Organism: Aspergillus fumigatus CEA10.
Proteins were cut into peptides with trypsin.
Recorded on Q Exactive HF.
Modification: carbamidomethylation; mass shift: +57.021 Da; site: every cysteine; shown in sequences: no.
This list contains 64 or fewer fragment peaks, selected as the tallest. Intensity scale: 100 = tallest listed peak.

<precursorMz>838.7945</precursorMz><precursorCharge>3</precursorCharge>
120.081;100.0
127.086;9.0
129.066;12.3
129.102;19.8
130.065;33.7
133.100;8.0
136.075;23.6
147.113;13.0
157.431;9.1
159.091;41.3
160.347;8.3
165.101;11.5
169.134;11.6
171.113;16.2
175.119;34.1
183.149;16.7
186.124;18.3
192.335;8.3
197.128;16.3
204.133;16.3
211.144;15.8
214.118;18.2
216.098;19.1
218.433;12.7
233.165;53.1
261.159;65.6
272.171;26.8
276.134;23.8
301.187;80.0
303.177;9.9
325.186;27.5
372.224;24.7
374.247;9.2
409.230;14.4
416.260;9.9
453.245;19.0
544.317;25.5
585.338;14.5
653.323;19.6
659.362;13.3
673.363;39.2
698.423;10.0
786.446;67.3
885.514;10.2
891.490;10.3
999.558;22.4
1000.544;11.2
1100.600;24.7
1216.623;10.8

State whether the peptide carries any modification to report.
None.

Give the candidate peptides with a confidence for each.
FLLPVQQAEFQITNVLEQLQR (0.99)

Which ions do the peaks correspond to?
imm F (120.081); y6 (786.446); b2 (261.159); a2 (233.165); y5 (673.363); y1 (175.119); internal PVQ (325.186); y4 (544.317); y9 (1100.600); internal FQ (276.134); y8 (999.558); internal PVQQAE (653.323); internal TN (216.098); internal PVQQ (453.245); internal NV-CO (186.124); internal NV (214.118); internal LP-CO (183.149); internal PV (197.128); internal LP (211.144); internal PV-CO (169.134); y7 (885.514); b6 (698.423); y3 (416.260); y2 (303.177); b3 (374.247)

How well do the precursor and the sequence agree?
theoretical_mz=838.7953; error=-1.0 ppm.

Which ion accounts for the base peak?
The peak at m/z 120.081 is the ion imm F, which here means the immonium ion of phenylalanine.

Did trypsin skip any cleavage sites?
There are none.